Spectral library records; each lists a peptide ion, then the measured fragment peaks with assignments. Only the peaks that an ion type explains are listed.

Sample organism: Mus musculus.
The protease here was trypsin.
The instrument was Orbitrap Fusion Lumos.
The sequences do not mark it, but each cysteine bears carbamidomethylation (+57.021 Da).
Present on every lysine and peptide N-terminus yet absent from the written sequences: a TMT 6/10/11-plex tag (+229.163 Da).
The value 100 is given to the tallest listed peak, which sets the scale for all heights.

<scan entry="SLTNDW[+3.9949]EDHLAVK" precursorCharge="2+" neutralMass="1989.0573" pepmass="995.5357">
<mz>110.071 230.169 289.207 317.202 376.275 402.291 430.286 475.343 546.381 645.377 659.465 666.310 722.845 758.369 760.404 796.524 911.551 950.479 1040.593 1079.519 1176.536 1177.518 1194.546 1213.632 1230.670 1303.613 1331.606 1416.693 1444.694 1515.725 1560.777 1614.792</mz>
<height>13 100 13 40 74 15 17 29 37 8 31 7 8 8 39 33 12 8 6 16 7 6 53 6 12 12 27 8 13 10 8 7</height>
<label>"immonium H" "cleaved tag" "a1" "b1" "y1" "a2" "b2" "y2" "y3" "b4" "y4" "b9(2+)" "b10(2+)" "b11(2+)" "b5" "y5" "y6" "b6" "y7" "b7" "b8-18" "b8-17" "b8" "y8-17" "y8" "a9" "b9" "a10" "b10" "b11" "y11" "b12"</label>
</scan>
Match probability: 90%